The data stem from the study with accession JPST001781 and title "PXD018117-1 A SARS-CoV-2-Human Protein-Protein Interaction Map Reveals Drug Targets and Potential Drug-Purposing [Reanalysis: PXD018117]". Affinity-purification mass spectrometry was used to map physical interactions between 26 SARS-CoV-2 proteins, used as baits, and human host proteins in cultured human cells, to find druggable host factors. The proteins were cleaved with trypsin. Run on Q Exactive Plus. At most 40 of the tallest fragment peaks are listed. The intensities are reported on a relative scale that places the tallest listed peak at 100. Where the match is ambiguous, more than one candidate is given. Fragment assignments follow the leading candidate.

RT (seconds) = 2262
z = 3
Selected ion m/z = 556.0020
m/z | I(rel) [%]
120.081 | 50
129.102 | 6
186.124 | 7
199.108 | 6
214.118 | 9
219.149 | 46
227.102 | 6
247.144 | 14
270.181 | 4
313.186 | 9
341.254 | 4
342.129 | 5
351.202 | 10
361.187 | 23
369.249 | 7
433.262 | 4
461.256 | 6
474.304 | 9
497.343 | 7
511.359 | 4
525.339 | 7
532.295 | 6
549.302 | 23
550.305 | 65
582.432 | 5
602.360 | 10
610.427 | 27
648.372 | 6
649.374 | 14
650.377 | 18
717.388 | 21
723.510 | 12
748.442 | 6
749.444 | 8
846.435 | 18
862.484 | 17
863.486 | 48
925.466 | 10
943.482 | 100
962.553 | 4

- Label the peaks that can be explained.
  474.304 y4 | 602.360 y5 +Q | 717.388 y6 +D | 846.435 y7 +E | 943.482 y8 +P | 511.359 b5 | 610.427 b6 +V | 723.510 b7 +I | 925.466 y8-18 | 582.432 a6 | 270.181 LVG internal | 341.254 KLV internal | 342.129 PED internal | 369.249 LVGV internal

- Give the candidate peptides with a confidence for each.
    IKLVGVIPEDQSVLR (confidence 99%)

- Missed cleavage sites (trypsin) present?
  Uncut after K2; total 1.

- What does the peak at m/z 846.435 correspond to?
  Identity of m/z 846.435: y7 - the last 7 residues (EDQSVLR), charge 1+.